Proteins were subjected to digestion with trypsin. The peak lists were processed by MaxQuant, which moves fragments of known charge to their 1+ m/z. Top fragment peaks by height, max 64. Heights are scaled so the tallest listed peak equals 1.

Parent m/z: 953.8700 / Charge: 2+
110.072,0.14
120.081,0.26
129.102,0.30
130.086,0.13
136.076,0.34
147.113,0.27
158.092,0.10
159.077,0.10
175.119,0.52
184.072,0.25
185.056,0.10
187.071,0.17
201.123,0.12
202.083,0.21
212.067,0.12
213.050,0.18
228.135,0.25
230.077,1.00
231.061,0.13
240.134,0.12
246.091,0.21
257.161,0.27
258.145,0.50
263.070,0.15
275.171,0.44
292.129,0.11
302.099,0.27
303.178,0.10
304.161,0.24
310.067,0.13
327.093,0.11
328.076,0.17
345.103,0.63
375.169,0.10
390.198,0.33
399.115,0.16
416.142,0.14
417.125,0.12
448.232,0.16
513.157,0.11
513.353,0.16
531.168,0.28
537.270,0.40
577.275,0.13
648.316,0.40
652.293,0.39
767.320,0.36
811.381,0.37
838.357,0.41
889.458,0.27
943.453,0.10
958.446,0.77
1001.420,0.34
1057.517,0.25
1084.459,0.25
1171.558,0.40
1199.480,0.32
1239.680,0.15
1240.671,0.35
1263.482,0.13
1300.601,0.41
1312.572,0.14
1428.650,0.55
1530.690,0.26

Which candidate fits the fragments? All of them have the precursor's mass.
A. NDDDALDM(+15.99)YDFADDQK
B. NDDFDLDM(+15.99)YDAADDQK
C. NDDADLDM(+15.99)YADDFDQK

C fits best.

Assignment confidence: 0.99
Annotation: y1 +K 147.113 | y2 +Q 275.171 | y3 +D 390.198 | y4 +F 537.270 | y5 +D 652.293 | y6 +D 767.320 | y7 +A 838.357 | y8 +Y 1001.420 | y10 +DM(+15.99) 1263.482 | b2 +ND 230.077 | b3 +D 345.103 | b4 +A 416.142 | b5 +D 531.168 | y1-H2O 129.102 | y1-NH3 130.086 | y2-H2O 257.161 | y2-NH3 258.145 | y9-CH4SO 1084.459 | y10-CH4SO 1199.480 | y11-CH4SO 1312.572 | b2-H2O 212.067 | b2-NH3 213.050 | b3-H2O 327.093 | b3-NH3 328.076 | b4-NH3 399.115 | b5-H2O 513.157 | a2 202.083 | internal-DA-CO 159.077 | internal-DA 187.071 | internal-DD 231.061 | internal-DM(+15.99) 263.070 | internal-DDA 302.099 | internal-DDAD 417.125 | imm. F 120.081 | imm. Y 136.076